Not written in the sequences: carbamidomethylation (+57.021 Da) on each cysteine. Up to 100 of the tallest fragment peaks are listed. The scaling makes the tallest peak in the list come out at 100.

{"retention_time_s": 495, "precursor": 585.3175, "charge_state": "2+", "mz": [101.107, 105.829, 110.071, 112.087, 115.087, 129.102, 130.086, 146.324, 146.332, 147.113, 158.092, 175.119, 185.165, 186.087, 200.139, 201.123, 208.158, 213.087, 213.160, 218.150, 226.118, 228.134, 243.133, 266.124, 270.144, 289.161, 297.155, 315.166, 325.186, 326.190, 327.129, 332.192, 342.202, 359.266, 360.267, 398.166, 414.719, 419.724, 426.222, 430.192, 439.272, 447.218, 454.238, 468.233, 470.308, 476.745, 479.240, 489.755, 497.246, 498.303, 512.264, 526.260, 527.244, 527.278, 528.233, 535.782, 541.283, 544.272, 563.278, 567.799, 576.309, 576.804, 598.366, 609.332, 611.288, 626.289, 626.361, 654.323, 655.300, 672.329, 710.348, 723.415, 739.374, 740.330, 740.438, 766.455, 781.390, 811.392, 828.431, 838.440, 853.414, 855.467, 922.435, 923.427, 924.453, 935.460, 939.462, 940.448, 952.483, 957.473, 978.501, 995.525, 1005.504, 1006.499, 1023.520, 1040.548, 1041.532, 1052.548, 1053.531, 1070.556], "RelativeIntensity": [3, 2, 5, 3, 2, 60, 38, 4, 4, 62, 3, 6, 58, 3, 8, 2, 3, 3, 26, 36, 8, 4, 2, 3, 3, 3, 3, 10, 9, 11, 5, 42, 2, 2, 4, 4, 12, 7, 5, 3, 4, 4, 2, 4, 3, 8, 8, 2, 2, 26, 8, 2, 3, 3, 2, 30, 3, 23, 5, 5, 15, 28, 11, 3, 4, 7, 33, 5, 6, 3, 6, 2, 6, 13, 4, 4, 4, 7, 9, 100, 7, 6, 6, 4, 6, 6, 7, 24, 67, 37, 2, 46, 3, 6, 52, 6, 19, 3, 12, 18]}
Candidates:
1) VLERQPDNAK (very strong, 99%)
PTMs: none | Mass error: +0.4 ppm | Intensity explained: 83% | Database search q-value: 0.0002 | From protein: Tetratricopeptide repeat protein 9C (TTC9C, Q8N5M4) | Protein's organism: Homo sapiens | Order not shown by the fragments: none
Identified fragments: 101.107 is imm K, 112.087 is imm R-NH3, 129.102 is y1-H2O, 130.086 is y1-NH3, 147.113 is y1, 158.092 is NA-CO internal, 185.165 is a2, 186.087 is NA internal, 200.139 is y2-H2O, 201.123 is y2-NH3, 213.087 is PD internal, 213.160 is b2, 218.150 is y2, 226.118 is QP internal, 243.133 is LE internal, 315.166 is y3-NH3, 327.129 is PDN internal, 332.192 is y3, 342.202 is b3, 398.166 is PDNA internal, 414.719 is y7 2+, 419.724 is b7 2+, 430.192 is y4-NH3, 447.218 is y4, 468.233 is b8-NH3 2+, 470.308 is a4, 476.745 is b8 2+, 479.240 is y8 2+, 497.246 is RQPD internal, 498.303 is b4, 512.264 is b9 2+, 526.260 is y5-H2O, 527.244 is y5-NH3, 535.782 is y9 2+, 544.272 is y5, 576.309 is p-H2O 2+, 576.804 is p-NH3 2+, 598.366 is a5, 609.332 is b5-NH3, 626.361 is b5, 654.323 is y6-H2O, 655.300 is y6-NH3, 672.329 is y6, 723.415 is b6, 828.431 is y7, 838.440 is b7, 935.460 is b8-NH3, 939.462 is y8-H2O, 940.448 is y8-NH3, 952.483 is b8, 957.473 is y8, 995.525 is a9, 1005.504 is b9-H2O, 1006.499 is b9-NH3, 1023.520 is b9, 1052.548 is y9-H2O, 1053.531 is y9-NH3, 1070.556 is y9

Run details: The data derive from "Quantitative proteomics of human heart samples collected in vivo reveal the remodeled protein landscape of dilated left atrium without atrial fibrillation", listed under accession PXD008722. Taxonomy: Homo sapiens. Deep label-free proteomics of cardiac biopsies taken during mitral valve surgery from patients with mitral valve regurgitation and dilated left atrium but no atrial fibrillation, comparing right atrium, left atrium and left ventricle. These runs cover only right atrial biopsies from three individuals, each pre-fractionated into 12 high-pH fractions. Sample conditions: material: right atrium biopsy; clinical group: mitral valve regurgitation; fraction: 11. Protein cleavage by trypsin. Instrument: Q Exactive; fragmentation: HCD.